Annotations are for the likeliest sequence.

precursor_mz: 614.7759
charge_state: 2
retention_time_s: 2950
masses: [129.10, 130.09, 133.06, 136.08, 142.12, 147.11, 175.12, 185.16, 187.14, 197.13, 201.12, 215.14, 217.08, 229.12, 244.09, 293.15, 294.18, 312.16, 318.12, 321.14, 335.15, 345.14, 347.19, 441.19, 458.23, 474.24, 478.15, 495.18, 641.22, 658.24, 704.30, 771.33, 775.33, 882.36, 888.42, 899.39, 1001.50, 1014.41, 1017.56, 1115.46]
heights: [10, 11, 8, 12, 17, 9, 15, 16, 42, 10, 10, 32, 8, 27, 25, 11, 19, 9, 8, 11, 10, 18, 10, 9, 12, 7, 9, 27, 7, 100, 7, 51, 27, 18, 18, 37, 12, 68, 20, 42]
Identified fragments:
136.08 imm. Y
175.12 y1
187.14 a2
197.13 b2-H2O
215.14 b2
217.08 internal-TD
244.09 internal-DQ
312.16 b3-H2O
318.12 y2-NH3
335.15 y2
345.14 internal-TDQ
458.23 b4
478.15 y3-NH3
495.18 y3
641.22 y4-NH3
658.24 y4
771.33 y5
882.36 y6-NH3
899.39 y6
1014.41 y7
1115.46 y8
Candidates, best first: {"ITDQIYC[Carbamidomethyl]C[Carbamidomethyl]R": "very strong, 99%"}
Modified residues: carbamidomethylation on C7 and carbamidomethylation on C8 | Molecular formula: C50H81N15O17S2 | Precursor error: -0.3 ppm | Intensity explained: 68% | Bonds covered: 8 of 8 | Measured neutral mass: 1227.537 Da | Order not fixed by the main ion series: none

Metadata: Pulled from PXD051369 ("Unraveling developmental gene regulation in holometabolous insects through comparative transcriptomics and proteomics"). The sample was sourced from Bombyx mori. Recorded for this sample: material: whole animal; time: egg, freshly laid (white); stage: egg. Proteolytic enzyme: trypsin. Note that the data were acquired on Orbitrap Exploris 480 with HCD fragmentation.